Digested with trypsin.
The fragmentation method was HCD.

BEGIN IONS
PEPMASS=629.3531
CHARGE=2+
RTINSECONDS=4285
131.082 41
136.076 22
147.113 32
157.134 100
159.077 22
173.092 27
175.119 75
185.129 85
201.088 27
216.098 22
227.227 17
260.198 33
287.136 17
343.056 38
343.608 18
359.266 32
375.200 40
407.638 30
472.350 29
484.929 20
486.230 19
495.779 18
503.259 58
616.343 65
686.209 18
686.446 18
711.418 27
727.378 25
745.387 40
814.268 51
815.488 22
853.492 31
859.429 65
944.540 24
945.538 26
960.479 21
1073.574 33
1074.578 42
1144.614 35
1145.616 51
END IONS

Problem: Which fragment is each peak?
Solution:
157.13: a2
185.13: b2
1074.58: y9 isotope
1144.61: y10
260.20: y2
1073.57: y9
147.11: y1
359.27: y3
472.35: y4
945.54: y8 isotope
944.54: y8
815.49: y7
686.45: y6

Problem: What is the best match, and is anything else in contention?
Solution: IAEEEDVLVLK (99%)